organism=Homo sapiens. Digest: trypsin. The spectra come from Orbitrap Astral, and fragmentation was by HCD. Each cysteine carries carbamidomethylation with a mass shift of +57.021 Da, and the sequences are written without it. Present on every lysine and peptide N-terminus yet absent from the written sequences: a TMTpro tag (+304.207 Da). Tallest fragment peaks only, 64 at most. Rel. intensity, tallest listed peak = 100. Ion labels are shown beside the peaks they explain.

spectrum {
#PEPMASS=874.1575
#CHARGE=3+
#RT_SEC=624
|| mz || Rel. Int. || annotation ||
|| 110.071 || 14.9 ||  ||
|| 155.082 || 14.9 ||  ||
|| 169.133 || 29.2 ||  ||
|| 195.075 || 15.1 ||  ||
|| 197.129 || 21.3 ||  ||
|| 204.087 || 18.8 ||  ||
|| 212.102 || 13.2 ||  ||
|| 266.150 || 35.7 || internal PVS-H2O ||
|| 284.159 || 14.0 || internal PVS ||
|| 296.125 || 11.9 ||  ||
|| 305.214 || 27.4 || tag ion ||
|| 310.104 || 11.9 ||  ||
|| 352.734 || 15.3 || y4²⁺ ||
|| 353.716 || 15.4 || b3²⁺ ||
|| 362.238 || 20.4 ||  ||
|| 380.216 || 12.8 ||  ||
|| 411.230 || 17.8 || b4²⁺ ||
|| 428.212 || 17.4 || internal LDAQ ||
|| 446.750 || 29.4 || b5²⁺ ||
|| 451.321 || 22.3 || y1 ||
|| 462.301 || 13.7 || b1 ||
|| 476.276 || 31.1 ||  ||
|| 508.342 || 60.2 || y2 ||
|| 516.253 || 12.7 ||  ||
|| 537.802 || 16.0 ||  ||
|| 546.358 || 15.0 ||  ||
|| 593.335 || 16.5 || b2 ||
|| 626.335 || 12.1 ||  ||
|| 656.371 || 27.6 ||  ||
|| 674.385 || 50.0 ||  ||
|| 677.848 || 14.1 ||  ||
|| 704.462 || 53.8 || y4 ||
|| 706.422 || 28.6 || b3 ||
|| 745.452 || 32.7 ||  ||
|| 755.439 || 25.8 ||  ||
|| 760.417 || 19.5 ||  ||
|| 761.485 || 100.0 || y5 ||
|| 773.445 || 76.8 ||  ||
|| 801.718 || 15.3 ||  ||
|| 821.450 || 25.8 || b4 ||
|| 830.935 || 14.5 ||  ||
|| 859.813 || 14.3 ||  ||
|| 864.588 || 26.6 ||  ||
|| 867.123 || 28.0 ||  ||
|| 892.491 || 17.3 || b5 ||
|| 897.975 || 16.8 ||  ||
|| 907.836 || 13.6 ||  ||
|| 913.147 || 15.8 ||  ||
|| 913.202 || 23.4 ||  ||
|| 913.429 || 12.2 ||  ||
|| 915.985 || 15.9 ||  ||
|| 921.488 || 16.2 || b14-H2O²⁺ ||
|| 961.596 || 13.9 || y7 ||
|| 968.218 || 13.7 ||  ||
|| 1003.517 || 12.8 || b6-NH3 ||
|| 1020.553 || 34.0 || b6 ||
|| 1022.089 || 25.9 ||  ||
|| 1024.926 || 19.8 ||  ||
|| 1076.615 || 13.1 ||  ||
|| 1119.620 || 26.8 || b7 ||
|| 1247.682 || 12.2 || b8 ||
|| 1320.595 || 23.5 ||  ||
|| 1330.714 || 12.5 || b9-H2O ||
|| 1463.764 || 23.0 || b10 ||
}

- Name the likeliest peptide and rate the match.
  R[+0.9840]MLDAQVQTDPVSIGPVGK
Assignment confidence: 90%

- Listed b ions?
  b1, b2, b3, b4, b5, b6, b7, b8 and b10.

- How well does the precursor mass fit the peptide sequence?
  That is an error of -1.7 ppm, since the calculated m/z is 874.1590.

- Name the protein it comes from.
  Breast carcinoma-amplified sequence 1 (BCAS1, O75363), residues 564 to 582.